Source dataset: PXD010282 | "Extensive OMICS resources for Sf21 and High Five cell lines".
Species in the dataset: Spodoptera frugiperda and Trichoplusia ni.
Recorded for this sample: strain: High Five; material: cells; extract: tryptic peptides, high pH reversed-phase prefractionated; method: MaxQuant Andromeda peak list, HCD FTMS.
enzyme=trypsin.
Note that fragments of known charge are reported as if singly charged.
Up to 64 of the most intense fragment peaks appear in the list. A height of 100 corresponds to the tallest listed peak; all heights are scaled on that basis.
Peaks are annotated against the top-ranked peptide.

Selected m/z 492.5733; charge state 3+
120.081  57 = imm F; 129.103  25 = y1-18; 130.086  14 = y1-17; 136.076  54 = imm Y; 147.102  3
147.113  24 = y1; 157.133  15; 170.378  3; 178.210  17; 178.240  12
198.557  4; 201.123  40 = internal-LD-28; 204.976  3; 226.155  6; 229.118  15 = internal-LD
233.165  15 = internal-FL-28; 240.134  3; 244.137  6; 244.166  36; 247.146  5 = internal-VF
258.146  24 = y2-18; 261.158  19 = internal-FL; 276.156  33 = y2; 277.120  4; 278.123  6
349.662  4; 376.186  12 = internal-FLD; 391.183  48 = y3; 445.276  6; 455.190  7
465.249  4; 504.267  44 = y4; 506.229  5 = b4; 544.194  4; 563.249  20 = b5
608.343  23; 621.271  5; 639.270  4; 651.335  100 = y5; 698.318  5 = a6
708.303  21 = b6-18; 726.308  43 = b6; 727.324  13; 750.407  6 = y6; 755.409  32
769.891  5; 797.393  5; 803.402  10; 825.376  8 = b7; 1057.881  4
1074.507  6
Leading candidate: DKFDGYVFLDEK - 99%
PTMs: none; Elemental formula: C69H98N14O22; Calculated mass: 1474.6980 Da; Error: +0.0 ppm; Share of listed intensity explained: 72%; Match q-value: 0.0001; Measured neutral mass: 1474.698 Da; Order not fixed by the main ion series: D1-D4